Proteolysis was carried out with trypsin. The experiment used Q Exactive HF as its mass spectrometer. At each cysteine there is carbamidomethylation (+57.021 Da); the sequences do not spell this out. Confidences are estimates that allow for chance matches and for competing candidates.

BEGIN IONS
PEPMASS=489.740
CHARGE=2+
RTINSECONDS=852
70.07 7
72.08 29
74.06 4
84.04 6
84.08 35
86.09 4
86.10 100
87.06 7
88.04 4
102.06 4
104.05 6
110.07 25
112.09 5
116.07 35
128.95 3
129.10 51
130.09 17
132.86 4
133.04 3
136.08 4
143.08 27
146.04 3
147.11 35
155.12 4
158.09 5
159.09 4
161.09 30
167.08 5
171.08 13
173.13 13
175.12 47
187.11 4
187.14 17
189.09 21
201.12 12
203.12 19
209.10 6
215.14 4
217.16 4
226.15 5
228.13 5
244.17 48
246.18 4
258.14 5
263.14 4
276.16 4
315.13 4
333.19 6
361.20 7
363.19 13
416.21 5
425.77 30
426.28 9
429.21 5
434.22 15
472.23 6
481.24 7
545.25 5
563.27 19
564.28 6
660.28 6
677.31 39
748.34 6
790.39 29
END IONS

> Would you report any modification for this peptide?
No, none to report.

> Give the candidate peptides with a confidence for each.
#1 STLNEASEK [99%]

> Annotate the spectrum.
74.06 is imm(T), 84.04 is imm(E-H2O), 84.08 is imm(K-NH3), 86.10 is imm(L/I), 87.06 is imm(N), 102.06 is imm(E), 129.10 is y1-H2O, 130.09 is y1-NH3, 147.11 is y1, 161.09 is a2, 171.08 is b2-H2O, 189.09 is b2, 209.10 is y4-NH3^2+, 258.14 is y2-H2O, 276.16 is y2, 315.13 is internal NEA, 363.19 is y3, 416.21 is b4, 434.22 is y4, 545.25 is b5, 563.27 is y5, 660.28 is y6-NH3, 677.31 is y6, 790.39 is y7

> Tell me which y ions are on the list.
y1, y2, y3, y4, y5, y6 and y7.

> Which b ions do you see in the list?
b2, b4 and b5.

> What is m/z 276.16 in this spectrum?
The peak at m/z 276.16 is assigned to y2, which represents the last 2 residues (EK), charge 1+.

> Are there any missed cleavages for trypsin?
No, none.